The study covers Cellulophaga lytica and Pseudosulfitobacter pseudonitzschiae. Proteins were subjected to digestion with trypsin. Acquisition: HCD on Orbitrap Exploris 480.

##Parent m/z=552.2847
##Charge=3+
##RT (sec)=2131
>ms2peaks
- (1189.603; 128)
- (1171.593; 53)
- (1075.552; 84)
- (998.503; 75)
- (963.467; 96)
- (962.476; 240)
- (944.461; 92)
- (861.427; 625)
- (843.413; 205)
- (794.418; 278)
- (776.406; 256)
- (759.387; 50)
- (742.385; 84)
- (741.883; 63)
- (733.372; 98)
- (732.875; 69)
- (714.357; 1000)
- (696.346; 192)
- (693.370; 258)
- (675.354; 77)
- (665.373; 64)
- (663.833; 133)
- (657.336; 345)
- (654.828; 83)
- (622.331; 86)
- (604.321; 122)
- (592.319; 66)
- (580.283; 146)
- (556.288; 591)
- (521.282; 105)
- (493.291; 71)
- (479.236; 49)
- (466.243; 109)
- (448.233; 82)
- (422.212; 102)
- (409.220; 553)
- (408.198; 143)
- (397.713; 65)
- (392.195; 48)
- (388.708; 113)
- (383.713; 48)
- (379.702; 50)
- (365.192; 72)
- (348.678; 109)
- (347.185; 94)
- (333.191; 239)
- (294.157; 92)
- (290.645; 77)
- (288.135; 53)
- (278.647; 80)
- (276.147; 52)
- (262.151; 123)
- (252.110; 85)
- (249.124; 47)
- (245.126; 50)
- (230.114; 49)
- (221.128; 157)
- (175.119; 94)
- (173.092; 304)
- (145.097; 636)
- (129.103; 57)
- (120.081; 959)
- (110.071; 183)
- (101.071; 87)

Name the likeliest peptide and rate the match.
TAGVHNLTFGTFFSR, almost certain

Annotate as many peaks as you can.
imm H 110.07, imm F 120.08, a_2 145.10, b_2 173.09, y_1 175.12, int TF-CO 221.13, b_3 230.11, y_2-NH3 245.13, int TF 249.12, int HN 252.11, y_2 262.15, y_4^2+ 278.65, b_6^2+ 290.65, int GVH 294.16, b_7^2+ 347.19, y_6-H2O^2+ 348.68, int HNL 365.19, b_8-H2O^2+ 388.71, y_3-NH3 392.20, b_8^2+ 397.71, int GVHN 408.20, y_3 409.22, y_7-H2O^2+ 422.21, b_5-H2O 448.23, b_5 466.24, y_4 556.29, b_6 580.28, y_11-H2O^2+ 654.83, y_5 657.34, y_11^2+ 663.83, a_7 665.37, b_7-H2O 675.35, b_7 693.37, y_6-H2O 696.35, y_6 714.36, y_13-H2O^2+ 732.88, y_13-NH3^2+ 733.37, y_13^2+ 741.88, y_13^2+ isotope 742.39, b_8-H2O 776.41, b_8 794.42, y_7-H2O 843.41, y_7 861.43, y_8-H2O 944.46, y_8 962.48, b_10 998.50, y_9 1075.55, y_10-H2O 1171.59, y_10 1189.60

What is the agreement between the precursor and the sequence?
Calculation gives m/z 552.2827, hence an error of +3.6 ppm.